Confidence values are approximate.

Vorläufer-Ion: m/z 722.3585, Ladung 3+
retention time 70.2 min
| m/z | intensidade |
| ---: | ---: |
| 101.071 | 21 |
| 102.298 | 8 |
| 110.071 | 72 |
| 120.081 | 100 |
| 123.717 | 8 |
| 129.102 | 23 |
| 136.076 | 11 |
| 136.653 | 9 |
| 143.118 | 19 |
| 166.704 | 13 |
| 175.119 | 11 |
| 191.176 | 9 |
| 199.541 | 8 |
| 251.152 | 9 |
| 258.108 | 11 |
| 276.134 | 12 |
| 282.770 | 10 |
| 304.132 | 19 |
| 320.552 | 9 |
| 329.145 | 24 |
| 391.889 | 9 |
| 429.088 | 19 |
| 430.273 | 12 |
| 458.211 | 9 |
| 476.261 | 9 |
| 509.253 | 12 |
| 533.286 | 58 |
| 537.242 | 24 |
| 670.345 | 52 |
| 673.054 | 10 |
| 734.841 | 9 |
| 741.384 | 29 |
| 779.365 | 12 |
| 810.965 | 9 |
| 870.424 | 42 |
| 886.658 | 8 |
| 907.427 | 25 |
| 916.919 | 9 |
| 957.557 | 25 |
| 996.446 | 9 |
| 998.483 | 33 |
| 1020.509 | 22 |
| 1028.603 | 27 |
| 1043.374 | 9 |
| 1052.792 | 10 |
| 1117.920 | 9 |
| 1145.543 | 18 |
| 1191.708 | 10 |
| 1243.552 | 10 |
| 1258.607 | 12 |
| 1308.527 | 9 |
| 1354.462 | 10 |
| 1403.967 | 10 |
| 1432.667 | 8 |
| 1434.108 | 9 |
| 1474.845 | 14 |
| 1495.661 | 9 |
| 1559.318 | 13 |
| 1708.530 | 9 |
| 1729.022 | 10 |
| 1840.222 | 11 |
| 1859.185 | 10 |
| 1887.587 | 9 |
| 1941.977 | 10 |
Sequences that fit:
- (carb)-GLDAHLEQIFQEAHGMVAR [very high]
Modified residues: carbamylation on the N-terminus; Molecular formula: C93H145N29O29S; Precursor error: +2.4 ppm; Share of listed intensity explained: 53%; Backbone bonds with an ion: 12 of 18; Protein: Spectrin beta chain, erythrocytic (SPTB, P11277); Location: 688-706; Stretches of unproven order: G1-D3, A4-H5, L6-E7, M16-A18
Fragment matches: 120.081 = Imm-F; 110.071 = Imm-H; 533.286 = y5; 670.345 = y6; 870.424 = y8; 998.483 = y9; 741.384 = y7; 907.427 = b8; 537.242 = b5; 329.145 = b3; 1020.509 = b9; 101.071 = Imm-Q; 1145.543 = y10; 779.365 = b7; 276.134 = int(FQ); 175.119 = y1; 258.108 = int(EQ); 251.152 = int(HL); 476.261 = y4

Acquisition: Taxon: Homo sapiens. enzyme=trypsin. Precursors were fragmented using HCD.